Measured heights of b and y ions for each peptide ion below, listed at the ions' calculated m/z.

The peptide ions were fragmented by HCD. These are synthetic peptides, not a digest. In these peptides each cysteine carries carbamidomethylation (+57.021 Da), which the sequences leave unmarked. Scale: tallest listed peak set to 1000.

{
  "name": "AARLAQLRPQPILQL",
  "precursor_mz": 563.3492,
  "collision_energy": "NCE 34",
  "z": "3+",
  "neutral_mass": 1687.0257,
  "mass": [132.102,143.081,260.160,299.183,306.185,362.727,373.245,412.267,440.777,483.304,489.304,539.343,553.333,583.381,601.859,611.362,658.401,714.944,724.446,778.973,880.548,1315.796],
  "rel_int": [184,7,67,25,11,5,13,5,56,9,16,96,1000,4,65,14,667,499,17,220,7,4],
  "annotation": ["y1","b2","y2","b3","b6²⁺","b7²⁺","y3","b4","b8²⁺","b5","b9²⁺","y9²⁺","b10²⁺","y5","b11²⁺","b6","b12²⁺","b13²⁺","b7","b14²⁺","b8","b12"]
}

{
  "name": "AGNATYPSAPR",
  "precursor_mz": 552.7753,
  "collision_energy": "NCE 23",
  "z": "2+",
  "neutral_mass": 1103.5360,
  "mass": [129.066,175.119,243.109,264.150,272.172,314.146,343.209,345.682,415.194,430.241,488.746,517.257,527.294,578.257,690.357,791.405,833.379,862.442,976.485],
  "rel_int": [14,4,161,5,70,202,25,4,109,29,38,9,1000,128,454,507,14,120,5],
  "annotation": ["b2","y1","b3","y5²⁺","y2","b4","y3","y6²⁺","b5","y4","y9²⁺","y10²⁺","y5","b6","y6","y7","b9","y8","y9"]
}

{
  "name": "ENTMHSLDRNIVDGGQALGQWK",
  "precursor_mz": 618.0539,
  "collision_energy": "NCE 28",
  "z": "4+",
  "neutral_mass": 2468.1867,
  "mass": [147.113,316.182,333.192,351.700,518.272,599.767,631.356,656.309,702.393,705.843,763.357,791.868,820.378,884.408,919.926,1059.522],
  "rel_int": [159,136,174,31,1000,47,653,154,534,173,266,109,595,641,363,39],
  "annotation": ["y1","y5²⁺","y2","y6²⁺","y4","b10²⁺","y5","b11²⁺","y6","b12²⁺","b13²⁺","b14²⁺","b15²⁺","b16²⁺","b17²⁺","y10"]
}

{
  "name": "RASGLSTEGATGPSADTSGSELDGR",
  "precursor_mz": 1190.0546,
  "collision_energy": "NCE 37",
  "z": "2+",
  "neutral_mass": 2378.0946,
  "mass": [175.119,232.140,315.178,347.167,460.251,485.283,589.294,672.331,676.326,733.348,802.405,820.380,859.427,921.427,930.464,1031.512,1036.454,1088.533,1291.576,1343.655,1348.598,1449.645,1458.682,1559.730,1577.704,1706.746,1919.858],
  "rel_int": [93,1000,30,36,98,20,19,19,19,40,156,42,23,417,38,55,21,62,20,33,38,19,200,25,56,18,21],
  "annotation": ["y1","y2","b3","y3","y4","b5","y5","b15²⁺","y6","y7","b8","y8","b9","y9","b10","b11","y10","b12","y13","b15","y14","y15","b16","b17","y17","y18","b21"]
}

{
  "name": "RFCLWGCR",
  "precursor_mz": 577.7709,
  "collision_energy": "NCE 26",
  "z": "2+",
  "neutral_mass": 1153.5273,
  "mass": [175.119,304.177,392.171,464.207,763.371,820.392,851.365,980.423,998.434],
  "rel_int": [998,117,88,100,991,549,364,652,1000],
  "annotation": ["y1","b2","y3","b3","b5","b6","y6","b7","y7"]
}

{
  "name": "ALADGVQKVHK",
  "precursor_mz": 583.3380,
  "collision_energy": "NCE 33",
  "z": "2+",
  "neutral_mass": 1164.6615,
  "mass": [147.113,185.128,256.166,284.172,369.735,371.193,383.240,398.245,428.214,455.759,491.277,510.285,511.335,547.819,639.394,655.341,738.462,795.484,882.504,910.510,981.548,1019.563],
  "rel_int": [597,1000,141,477,31,72,200,174,136,162,452,58,199,145,249,86,54,442,123,506,753,52],
  "annotation": ["y1","b2","b3","y2","y6²⁺","b4","y3","y7²⁺","b5","y8²⁺","y9²⁺","b10²⁺","y4","y10²⁺","y5","b7","y6","y7","b9","y8","y9","b10"]
}

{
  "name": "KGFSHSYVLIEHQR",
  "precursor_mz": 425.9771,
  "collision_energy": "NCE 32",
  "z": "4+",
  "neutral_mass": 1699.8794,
  "mass": [175.119,186.124,220.622,279.145,285.143,303.178,322.661,333.192,341.685,398.227,440.236,447.761,453.727,510.269,524.935,529.293,569.279,572.809,682.363,795.447,906.447,1019.531],
  "rel_int": [623,83,429,131,85,520,71,85,138,231,949,218,358,199,316,98,1000,173,590,432,103,95],
  "annotation": ["y1","b2","y3²⁺","b5²⁺","y4²⁺","y2","b6²⁺","b3","y5²⁺","y6²⁺","y3","y7²⁺","b8²⁺","b9²⁺","y13³⁺","y8²⁺","y4","y9²⁺","y5","y6","b8","b9"]
}

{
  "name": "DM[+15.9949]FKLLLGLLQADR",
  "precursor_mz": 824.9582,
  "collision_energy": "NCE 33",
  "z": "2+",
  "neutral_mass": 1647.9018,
  "mass": [175.119,263.070,290.146,361.183,410.138,489.242,538.233,602.326,620.393,651.317,693.927,715.410,764.401,767.445,772.431,877.485,885.515,934.507,998.599,1111.683,1239.778,1386.847,1474.797],
  "rel_int": [249,520,41,72,207,125,62,155,106,240,73,113,156,66,1000,62,820,31,951,864,172,82,24],
  "annotation": ["y1","b2","y2","y3","b3","y4","b4","y5","y11²⁺","b5","y12²⁺","y6","b6","y13²⁺","y7","b7","y8","b8","y9","y10","y11","y12","b13"]
}

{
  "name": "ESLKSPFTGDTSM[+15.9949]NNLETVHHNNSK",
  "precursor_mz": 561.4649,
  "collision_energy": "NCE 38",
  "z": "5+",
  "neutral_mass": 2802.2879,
  "mass": [147.113,217.082,234.145,300.148,348.188,368.678,418.212,462.231,468.736,533.257,545.293,589.799,599.290,646.821,703.842,736.349,789.414,835.417,871.400,936.465,1065.507,1178.591],
  "rel_int": [740,270,305,111,202,615,167,612,320,660,166,505,1000,145,264,865,125,178,146,365,206,128],
  "annotation": ["y1","b2","y2","y5²⁺","y3","y6²⁺","y7²⁺","y4","y8²⁺","y9²⁺","b5","y10²⁺","y5","y11²⁺","y12²⁺","y6","b7","y7","y15²⁺","y8","y9","y10"]
}

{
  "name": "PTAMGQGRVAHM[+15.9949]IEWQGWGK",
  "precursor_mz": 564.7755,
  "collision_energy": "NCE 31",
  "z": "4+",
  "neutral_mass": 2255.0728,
  "mass": [147.113,199.108,204.134,270.145,369.522,390.214,418.534,447.235,456.229,485.250,499.243,553.780,575.294,575.771,603.956,627.298,662.986,686.665,720.347,748.361,761.373,835.915,890.416,928.455,969.493,993.975,1003.500],
  "rel_int": [291,510,769,193,623,236,752,959,168,215,245,788,304,90,61,202,218,533,607,238,1000,173,858,354,178,238,447],
  "annotation": ["y1","b2","y2","b3","b11³⁺","y3","b12³⁺","y4","b13³⁺","b10²⁺","b14³⁺","b11²⁺","y5","y9²⁺","b16³⁺","b12²⁺","y17³⁺","y18³⁺","y19³⁺","b14²⁺","y6","y14²⁺","y7","y16²⁺","b10","y17²⁺","y8"]
}

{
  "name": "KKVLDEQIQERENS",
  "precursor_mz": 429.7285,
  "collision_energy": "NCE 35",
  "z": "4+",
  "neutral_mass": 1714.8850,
  "mass": [106.050,129.102,220.093,235.178,257.197,292.692,356.266,357.213,381.672,421.243,456.593,469.350,477.785,505.237,541.814,584.377,634.279,684.386,713.419,748.907,762.338,841.478,954.562],
  "rel_int": [802,603,43,21,149,108,156,610,11,1000,12,168,167,181,15,249,593,17,227,28,208,394,20],
  "annotation": ["y1","b2²⁺","y2","b4²⁺","b2","b5²⁺","b3","b6²⁺","y6²⁺","b7²⁺","b11³⁺","b4","b8²⁺","y4","b9²⁺","b5","y5","b11²⁺","b6","b12²⁺","y6","b7","b8"]
}

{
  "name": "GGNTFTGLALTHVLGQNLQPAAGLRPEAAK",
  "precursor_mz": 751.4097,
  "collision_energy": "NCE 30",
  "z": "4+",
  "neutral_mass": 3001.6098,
  "mass": [115.050,147.113,218.150,229.093,289.187,330.141,456.767,477.209,515.282,540.812,578.257,604.841,657.369,661.383,671.383,691.052,691.875,718.404,720.386,728.746,782.434,784.415,790.120,809.127,810.944,841.489,842.810,867.487,891.833,912.526,917.021,925.515,983.563,985.550,1036.074,1080.616,1092.616,1208.675],
  "rel_int": [93,147,33,207,65,467,26,174,71,926,86,124,65,106,42,104,31,263,50,112,71,40,88,475,436,142,993,356,446,111,142,183,76,150,95,1000,63,116],
  "annotation": ["b2","y1","y2","b3","y3","b4","y9²⁺","b5","y5","y11²⁺","b6","y12²⁺","y19³⁺","y13²⁺","y6","y20³⁺","b14²⁺","y14²⁺","b15²⁺","y21³⁺","y15²⁺","b16²⁺","y23³⁺","y24³⁺","y16²⁺","y8","y25³⁺","y17²⁺","y26³⁺","y9","y18²⁺","y27³⁺","y10","y19²⁺","y20²⁺","y11","y21²⁺","y12"]
}